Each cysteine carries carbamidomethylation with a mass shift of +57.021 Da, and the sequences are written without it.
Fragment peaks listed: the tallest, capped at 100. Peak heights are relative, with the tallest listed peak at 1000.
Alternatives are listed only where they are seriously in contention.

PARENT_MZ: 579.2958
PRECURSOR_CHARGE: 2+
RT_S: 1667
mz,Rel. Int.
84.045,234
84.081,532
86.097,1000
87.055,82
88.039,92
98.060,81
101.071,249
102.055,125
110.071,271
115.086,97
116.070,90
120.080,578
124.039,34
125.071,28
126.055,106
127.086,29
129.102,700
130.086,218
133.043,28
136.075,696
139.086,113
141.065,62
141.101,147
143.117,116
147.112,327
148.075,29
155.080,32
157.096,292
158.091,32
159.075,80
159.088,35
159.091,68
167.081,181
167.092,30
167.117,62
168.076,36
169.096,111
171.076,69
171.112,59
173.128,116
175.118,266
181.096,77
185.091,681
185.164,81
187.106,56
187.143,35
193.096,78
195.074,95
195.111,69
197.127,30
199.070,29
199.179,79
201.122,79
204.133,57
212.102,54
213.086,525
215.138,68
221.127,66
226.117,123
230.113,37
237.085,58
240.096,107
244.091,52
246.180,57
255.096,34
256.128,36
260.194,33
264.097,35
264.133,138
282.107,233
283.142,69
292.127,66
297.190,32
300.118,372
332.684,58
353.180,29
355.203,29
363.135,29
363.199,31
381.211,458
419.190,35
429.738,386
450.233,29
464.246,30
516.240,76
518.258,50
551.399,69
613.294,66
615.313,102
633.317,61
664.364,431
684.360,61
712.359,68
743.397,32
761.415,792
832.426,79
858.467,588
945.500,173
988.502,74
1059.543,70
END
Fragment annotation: 147.112 -> y1 | 246.180 -> y2 | 664.364 -> y6 | 332.684 -> y6 2+ | 761.415 -> y7 | 381.211 -> y7 2+ | 858.467 -> y8 | 429.738 -> y8 2+ | 945.500 -> y9 | 213.086 -> b2 | 300.118 -> b3 | 129.102 -> y1-H2O | 130.086 -> y1-NH3 | 464.246 -> y9-H2O 2+ | 195.074 -> b2-H2O | 282.107 -> b3-H2O | 88.039 -> a1 | 185.091 -> a2 | 141.065 -> AS-H2O internal | 141.101 -> PA-CO internal | 159.075 -> AS internal | 167.117 -> PP-CO internal | 169.096 -> PA internal | 195.111 -> PP internal | 256.128 -> PAS internal | 353.180 -> PPAS internal | 363.199 -> PPPA internal | 419.190 -> PASY internal | 450.233 -> PPPAS internal | 516.240 -> PPASY internal | 518.258 -> PASYV internal | 613.294 -> PPPASY internal | 615.313 -> PPASYV internal | 84.081 -> K-NH3 immonium | 136.075 -> Y immonium
Possible identities: {"DPSPPPASYVK": 0.99}
PTMs: none
Chemical formula: C53H80N12O17
Precursor error: +0.5 ppm
Matched intensity: 56%
Source protein: Myo-inositol 2-dehydrogenase putative (PHATR_3639, B5Y3B2)
Protein positions: 163-173
Protein's organism: Phaeodactylum tricornutum
Neutral mass: 1156.577 Da
Order not fixed by the main ion series: D1-P2, P6-Y9

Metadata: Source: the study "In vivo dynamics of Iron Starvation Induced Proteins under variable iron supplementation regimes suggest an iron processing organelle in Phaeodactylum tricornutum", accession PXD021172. Taxon: Phaeodactylum tricornutum. Conditions of this sample: material: cells. Proteins were cut into peptides with trypsin. Instrument = Q Exactive Plus.